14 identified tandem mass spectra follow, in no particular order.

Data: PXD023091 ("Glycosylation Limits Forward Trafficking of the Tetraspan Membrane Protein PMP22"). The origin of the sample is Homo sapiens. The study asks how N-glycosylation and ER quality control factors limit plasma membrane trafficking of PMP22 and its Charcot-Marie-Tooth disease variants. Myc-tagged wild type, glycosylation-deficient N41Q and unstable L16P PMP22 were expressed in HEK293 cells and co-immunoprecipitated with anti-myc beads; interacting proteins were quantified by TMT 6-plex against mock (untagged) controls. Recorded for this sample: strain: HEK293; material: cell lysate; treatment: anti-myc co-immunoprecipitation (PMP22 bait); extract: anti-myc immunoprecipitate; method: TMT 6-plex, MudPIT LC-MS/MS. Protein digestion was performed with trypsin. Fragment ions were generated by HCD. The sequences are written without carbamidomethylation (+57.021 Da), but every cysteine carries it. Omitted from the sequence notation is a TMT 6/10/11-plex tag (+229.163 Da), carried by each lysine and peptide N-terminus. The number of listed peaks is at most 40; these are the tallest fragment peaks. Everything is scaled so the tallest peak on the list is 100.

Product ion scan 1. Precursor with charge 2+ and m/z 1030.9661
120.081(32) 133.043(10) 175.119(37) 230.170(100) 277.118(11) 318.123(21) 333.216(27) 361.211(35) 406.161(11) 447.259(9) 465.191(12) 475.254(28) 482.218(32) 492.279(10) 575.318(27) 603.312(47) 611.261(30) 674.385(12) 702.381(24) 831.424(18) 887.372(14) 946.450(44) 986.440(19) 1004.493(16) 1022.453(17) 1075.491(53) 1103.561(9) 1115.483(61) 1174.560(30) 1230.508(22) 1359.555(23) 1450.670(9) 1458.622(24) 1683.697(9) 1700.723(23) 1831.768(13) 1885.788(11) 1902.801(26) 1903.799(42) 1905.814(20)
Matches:
1) MNQVEDEVFEEFCR - confident, 99%
Precursor neutral mass: 2059.918 Da
Order taken from the database: F9-E10, F12-C13
What each peak is:
120.081	F immonium
133.043	C(cam) immonium
175.119	y1
230.170	intact tag
277.118	internal FE
318.123	y2-NH3
333.216	a1
361.211	b1
406.161	internal FEE
447.259	a2
465.191	y3-NH3
475.254	b2
482.218	y3
575.318	a3
603.312	b3
611.261	y4
674.385	a4
702.381	b4
831.424	b5
887.372	y6
946.450	b6
986.440	y7
1022.453	p-NH3^2+
1075.491	b7
1115.483	y8
1174.560	b8
1230.508	y9
1359.555	y10
1450.670	b10
1458.622	y11
1683.697	y13-NH3
1700.723	y13

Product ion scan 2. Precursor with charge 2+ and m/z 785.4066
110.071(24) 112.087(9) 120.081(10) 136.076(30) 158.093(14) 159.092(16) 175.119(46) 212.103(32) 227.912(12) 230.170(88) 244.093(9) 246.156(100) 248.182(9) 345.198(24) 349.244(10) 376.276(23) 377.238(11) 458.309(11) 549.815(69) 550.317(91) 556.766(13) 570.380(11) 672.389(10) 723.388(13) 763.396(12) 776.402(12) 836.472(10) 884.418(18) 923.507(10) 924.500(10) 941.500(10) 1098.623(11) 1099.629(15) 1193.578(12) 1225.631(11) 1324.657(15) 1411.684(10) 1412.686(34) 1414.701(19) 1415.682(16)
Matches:
1) FSTGTLSNTADAR - confident, 99%
Precursor neutral mass: 1568.799 Da
Order taken from the database: S2-T5, N8-D11
What each peak is:
112.087	R-NH3 immonium
120.081	F immonium
158.093	y1-NH3
175.119	y1
230.170	intact tag
246.156	y2
349.244	a1
377.238	b1
723.388	b5
776.402	p-H2O^2+
836.472	b6
923.507	b7
1193.578	y12
1324.657	b11

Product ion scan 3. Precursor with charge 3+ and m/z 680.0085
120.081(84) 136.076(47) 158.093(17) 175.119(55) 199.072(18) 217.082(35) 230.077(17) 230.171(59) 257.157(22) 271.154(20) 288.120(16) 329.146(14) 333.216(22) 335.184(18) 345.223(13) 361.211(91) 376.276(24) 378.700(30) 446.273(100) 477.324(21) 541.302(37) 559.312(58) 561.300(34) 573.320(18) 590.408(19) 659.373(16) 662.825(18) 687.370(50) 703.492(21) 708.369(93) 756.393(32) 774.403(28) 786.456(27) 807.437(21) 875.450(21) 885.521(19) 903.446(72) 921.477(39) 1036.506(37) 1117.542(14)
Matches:
1) MPTQSEVDNVFDTGLR - confident, 99%
Precursor neutral mass: 2037.004 Da
Order taken from the database: P2-T3, G14-L15
What each peak is:
120.081	F immonium
158.093	y1-NH3
175.119	y1
199.072	internal SE-H2O
217.082	internal SE
230.077	internal DN
230.171	intact tag
329.146	internal VDN
333.216	a1
345.223	y3
361.211	b1
446.273	y4
541.302	b3-H2O
559.312	b3
561.300	y5
659.373	a4
687.370	b4
708.369	y6
756.393	b5-H2O
774.403	b5
807.437	y7
875.450	a6
903.446	b6
921.477	y8
1036.506	y9
1117.542	b8

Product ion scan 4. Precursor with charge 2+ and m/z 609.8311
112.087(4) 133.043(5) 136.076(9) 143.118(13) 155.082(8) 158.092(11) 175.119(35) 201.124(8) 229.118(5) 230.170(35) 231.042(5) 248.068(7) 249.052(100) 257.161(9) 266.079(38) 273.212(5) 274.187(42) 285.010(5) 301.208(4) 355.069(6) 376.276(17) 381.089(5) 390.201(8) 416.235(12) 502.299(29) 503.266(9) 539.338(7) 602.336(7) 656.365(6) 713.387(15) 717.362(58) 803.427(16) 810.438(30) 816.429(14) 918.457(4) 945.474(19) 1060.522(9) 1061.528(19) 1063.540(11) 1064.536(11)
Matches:
1) ADSVDVEVR - confident, 99%
Precursor neutral mass: 1217.648 Da
Order taken from the database: none
What each peak is:
112.087	R-NH3 immonium
158.092	y1-NH3
175.119	y1
201.124	internal VE-CO
229.118	internal VE
230.170	intact tag
257.161	y2-NH3
273.212	a1
274.187	y2
301.208	b1
416.235	b2
502.299	y4
503.266	b3
602.336	b4
717.362	b5
803.427	y7
816.429	b6
918.457	y8
945.474	b7

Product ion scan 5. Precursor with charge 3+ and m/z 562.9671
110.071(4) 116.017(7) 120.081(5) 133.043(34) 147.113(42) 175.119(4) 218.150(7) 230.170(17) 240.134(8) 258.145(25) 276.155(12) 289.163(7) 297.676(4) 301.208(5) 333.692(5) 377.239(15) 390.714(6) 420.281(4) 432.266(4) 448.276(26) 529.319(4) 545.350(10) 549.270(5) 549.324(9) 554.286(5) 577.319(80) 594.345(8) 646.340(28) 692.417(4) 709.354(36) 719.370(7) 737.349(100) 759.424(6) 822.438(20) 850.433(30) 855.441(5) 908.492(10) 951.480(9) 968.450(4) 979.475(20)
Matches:
1) APLDNDIGVSEATR - fairly confident, 90%
Precursor neutral mass: 1685.879 Da
Order taken from the database: P2-D6, G8-T13
What each peak is:
175.119	y1
230.170	intact tag
301.208	b1
719.370	y7
855.441	b6
951.480	b7-NH3

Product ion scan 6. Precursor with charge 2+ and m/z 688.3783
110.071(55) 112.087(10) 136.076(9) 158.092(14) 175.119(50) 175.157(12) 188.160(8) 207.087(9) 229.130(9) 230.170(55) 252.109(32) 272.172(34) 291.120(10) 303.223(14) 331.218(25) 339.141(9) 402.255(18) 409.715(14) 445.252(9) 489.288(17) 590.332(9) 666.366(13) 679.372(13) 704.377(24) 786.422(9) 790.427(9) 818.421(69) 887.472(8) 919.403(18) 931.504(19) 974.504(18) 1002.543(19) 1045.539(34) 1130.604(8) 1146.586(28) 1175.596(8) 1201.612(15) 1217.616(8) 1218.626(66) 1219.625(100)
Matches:
1) TASTNNIAQAR - confident, 99%
Precursor neutral mass: 1374.742 Da
Order taken from the database: none
What each peak is:
112.087	R-NH3 immonium
158.092	y1-NH3
175.119	y1
229.130	y2-NH3
230.170	intact tag
303.223	a1
331.218	b1
402.255	b2
445.252	y4
489.288	b3
590.332	b4
679.372	p-H2O^2+
704.377	b5
786.422	y7
790.427	a6
818.421	b6
887.472	y8
931.504	b7
974.504	y9
1002.543	b8
1045.539	y10
1130.604	b9

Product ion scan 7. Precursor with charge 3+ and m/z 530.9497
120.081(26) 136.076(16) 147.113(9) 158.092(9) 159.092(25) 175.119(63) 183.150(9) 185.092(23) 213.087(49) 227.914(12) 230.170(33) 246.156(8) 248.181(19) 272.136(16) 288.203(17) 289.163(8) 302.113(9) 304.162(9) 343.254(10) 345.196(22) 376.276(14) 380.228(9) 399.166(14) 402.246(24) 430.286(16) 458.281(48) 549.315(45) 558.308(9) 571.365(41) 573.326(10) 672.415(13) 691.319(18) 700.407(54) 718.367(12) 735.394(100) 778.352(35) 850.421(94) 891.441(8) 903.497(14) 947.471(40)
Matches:
1) DLLELSCNELR - confident, 99%
Precursor neutral mass: 1589.827 Da
Order taken from the database: C7-E9
What each peak is:
158.092	y1-NH3
175.119	y1
230.170	intact tag
288.203	y2
345.196	b1
430.286	a2
458.281	b2
571.365	b3
672.415	a4
691.319	y5
700.407	b4
778.352	y6
891.441	y7

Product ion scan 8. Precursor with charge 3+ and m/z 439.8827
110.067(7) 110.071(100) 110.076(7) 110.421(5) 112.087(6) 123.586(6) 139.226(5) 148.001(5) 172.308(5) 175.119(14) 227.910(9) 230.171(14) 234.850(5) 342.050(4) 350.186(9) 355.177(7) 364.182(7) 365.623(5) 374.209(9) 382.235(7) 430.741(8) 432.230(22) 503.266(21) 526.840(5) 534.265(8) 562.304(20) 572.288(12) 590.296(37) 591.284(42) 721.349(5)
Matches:
1) SDASHGQSGSR - confident, 99%
Precursor neutral mass: 1316.626 Da
Order taken from the database: S1-D2, Q7-S10
What each peak is:
110.071	H immonium
112.087	R-NH3 immonium
175.119	y1
230.171	intact tag
355.177	b5-H2O^2+
364.182	b5^2+
432.230	b2
503.266	b3
534.265	y5
562.304	a4
572.288	b4-H2O
590.296	b4
591.284	y6

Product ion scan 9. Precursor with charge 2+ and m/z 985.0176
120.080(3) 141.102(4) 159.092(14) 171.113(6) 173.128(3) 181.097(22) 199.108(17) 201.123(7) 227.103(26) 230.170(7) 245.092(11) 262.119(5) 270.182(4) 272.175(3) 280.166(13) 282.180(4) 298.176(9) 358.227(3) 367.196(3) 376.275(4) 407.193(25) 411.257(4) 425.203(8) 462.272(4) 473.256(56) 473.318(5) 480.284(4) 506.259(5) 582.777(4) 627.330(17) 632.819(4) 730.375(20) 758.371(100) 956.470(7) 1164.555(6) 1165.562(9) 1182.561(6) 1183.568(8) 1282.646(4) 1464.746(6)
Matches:
1) GADPGMPEPTVLSLLWG - fairly confident, 90%
Precursor neutral mass: 1968.021 Da
Order taken from the database: G1-A2, P4-G5, P7-T10, V11-L15, W16-G17
What each peak is:
159.092	W immonium
171.113	internal PT-CO
173.128	internal TV-CO
181.097	internal PT-H2O
199.108	internal PT
201.123	internal TV
227.103	internal PE
230.170	intact tag
262.119	y2
280.166	internal PTV-H2O
298.176	internal PTV
358.227	b2
411.257	internal PTVL
425.203	internal PEPT
473.256	b3
627.330	b5
730.375	a6
758.371	b6
1164.555	b10-H2O
1182.561	b10
1183.568	b10 iso1

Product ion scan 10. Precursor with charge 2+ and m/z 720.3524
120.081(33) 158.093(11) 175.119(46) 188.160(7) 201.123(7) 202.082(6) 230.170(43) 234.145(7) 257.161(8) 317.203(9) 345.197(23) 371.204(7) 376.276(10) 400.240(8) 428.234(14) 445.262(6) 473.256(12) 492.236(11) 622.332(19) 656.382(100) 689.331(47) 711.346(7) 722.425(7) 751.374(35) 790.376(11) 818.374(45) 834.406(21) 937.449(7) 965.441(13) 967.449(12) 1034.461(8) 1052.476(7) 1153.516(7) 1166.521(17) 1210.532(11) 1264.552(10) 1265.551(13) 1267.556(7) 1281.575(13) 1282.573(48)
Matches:
1) GGETDEFSNVR - confident, 99%
Precursor neutral mass: 1438.690 Da
Order taken from the database: G2-E3, T4-D5
What each peak is:
120.081	F immonium
158.093	y1-NH3
175.119	y1
202.082	internal SN
230.170	intact tag
257.161	y2-NH3
371.204	y3-NH3
445.262	a3
473.256	b3
622.332	y5
689.331	b5
711.346	p-H2O^2+
751.374	y6
790.376	a6
818.374	b6
937.449	a7
965.441	b7
967.449	y8
1034.461	b8-H2O
1052.476	b8
1153.516	y10
1166.521	b9

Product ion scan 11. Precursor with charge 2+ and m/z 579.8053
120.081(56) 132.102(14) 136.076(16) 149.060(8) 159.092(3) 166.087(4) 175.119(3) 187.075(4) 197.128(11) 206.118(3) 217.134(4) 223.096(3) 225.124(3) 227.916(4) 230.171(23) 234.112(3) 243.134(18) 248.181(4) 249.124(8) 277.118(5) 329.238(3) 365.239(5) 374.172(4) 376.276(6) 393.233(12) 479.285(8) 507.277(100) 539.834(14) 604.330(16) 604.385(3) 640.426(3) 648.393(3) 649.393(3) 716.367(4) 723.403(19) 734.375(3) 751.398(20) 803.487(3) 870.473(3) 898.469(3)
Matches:
1) YNPFFEL - confident, 98%
Precursor neutral mass: 1157.596 Da
Order taken from the database: none
What each peak is:
120.081	F immonium
132.102	y1
136.076	Y immonium
230.171	intact tag
243.134	y2-H2O
249.124	internal FE-CO
277.118	internal FE
365.239	a1
393.233	b1
479.285	a2
507.277	b2
604.330	b3
723.403	a4
734.375	b4-NH3
751.398	b4
870.473	a5
898.469	b5

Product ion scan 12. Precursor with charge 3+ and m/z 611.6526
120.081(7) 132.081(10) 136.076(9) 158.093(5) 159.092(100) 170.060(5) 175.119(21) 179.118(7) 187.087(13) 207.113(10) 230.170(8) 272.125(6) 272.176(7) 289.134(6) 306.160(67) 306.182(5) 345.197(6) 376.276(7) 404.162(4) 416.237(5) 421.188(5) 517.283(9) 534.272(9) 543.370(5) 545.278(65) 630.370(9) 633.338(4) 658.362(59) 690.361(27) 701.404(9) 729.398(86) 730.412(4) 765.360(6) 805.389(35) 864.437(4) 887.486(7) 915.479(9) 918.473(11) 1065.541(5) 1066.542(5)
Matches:
1) DAELAWIDGVLDMR - confident, 99%
Precursor neutral mass: 1831.936 Da
Order taken from the database: none
What each peak is:
158.093	y1-NH3
159.092	W immonium
175.119	y1
230.170	intact tag
272.125	internal DGV
289.134	y2-NH3
306.160	y2
345.197	b1
404.162	y3-NH3
416.237	b2
421.188	y3
517.283	a3
534.272	y4
545.278	b3
630.370	a4
633.338	y5
658.362	b4
690.361	y6
701.404	a5
729.398	b5
805.389	y7
887.486	a6
915.479	b6
918.473	y8

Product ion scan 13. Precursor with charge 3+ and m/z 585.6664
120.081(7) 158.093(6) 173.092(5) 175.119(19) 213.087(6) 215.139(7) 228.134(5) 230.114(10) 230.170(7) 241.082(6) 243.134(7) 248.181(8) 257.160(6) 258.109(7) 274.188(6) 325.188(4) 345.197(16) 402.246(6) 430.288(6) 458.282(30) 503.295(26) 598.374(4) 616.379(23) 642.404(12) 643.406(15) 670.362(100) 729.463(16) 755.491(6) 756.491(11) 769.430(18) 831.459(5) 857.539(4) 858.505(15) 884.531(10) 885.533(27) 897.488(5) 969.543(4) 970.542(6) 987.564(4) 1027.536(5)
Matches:
1) DLPDVQELITQVR - confident, 99%
Precursor neutral mass: 1753.977 Da
Order taken from the database: P3-D4
What each peak is:
158.093	y1-NH3
175.119	y1
213.087	internal PD
215.139	internal IT
228.134	internal VQ
230.114	internal TQ
230.170	intact tag
243.134	internal EL
257.160	y2-NH3
258.109	internal QE
274.188	y2
345.197	b1
402.246	y3
430.288	a2
458.282	b2
503.295	y4
598.374	y5-H2O
616.379	y5
670.362	b4
729.463	y6
769.430	b5
858.505	y7
897.488	b6
969.543	y8-NH3

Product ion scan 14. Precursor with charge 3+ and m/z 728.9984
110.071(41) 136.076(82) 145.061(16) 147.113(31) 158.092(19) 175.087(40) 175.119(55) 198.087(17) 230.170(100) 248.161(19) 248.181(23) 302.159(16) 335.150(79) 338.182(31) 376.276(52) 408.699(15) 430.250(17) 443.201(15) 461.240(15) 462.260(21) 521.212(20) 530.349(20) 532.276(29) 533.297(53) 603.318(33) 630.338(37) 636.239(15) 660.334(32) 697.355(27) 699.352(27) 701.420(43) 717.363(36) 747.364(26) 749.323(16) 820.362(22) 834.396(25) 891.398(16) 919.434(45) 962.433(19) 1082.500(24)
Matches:
1) CAAAGSSSSGSAAAALDADCR - confident, 99%
Precursor neutral mass: 2183.973 Da
Order taken from the database: C1-A2, S8-A12, A18-D19
What each peak is:
158.092	y1-NH3
175.119	y1
230.170	intact tag
335.150	y2
461.240	b2
521.212	y4
532.276	b3
603.318	b4
636.239	y5
660.334	b5
747.364	b6
749.323	y6
820.362	y7
834.396	b7
891.398	y8
962.433	y9